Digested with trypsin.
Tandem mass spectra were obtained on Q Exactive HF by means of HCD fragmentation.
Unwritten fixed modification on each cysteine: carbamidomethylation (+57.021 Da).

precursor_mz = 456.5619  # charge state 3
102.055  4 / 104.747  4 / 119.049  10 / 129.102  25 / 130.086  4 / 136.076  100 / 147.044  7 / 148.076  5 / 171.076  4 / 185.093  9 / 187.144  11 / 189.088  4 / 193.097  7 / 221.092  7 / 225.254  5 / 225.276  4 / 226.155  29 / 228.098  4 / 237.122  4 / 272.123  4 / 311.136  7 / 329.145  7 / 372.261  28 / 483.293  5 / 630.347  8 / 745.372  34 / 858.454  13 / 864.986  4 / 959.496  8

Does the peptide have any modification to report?
No, none to report.

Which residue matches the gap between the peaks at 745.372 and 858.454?
The gap amounts to 113.082; the matching residue is leucine or isoleucine (L/I) at residue mass 113.084.

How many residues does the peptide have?
Peptide length = 12 residues.

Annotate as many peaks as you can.
372.261 = y3 +PKK | 630.347 = y5 +EE | 745.372 = y6 +D | 858.454 = y7 +I | 959.496 = y8 +T | 221.092 = b2 +YG | 129.102 = y1-H2O | 130.086 = y1-NH3 | 483.293 = y4-H2O | 193.097 = a2 | 171.076 = ST-H2O internal | 189.088 = ST internal | 226.155 = PK internal | 102.055 = E immonium | 136.076 = Y immonium

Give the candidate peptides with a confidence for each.
YGSTTIDEEPKK
Assignment confidence: 0.99
Lower-ranked matches: -

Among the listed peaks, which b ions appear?
b2.

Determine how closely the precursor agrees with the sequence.
Against the calculated m/z of 456.5612, the error is +1.6 ppm.

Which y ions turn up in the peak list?
y3, y5, y6, y7 and y8.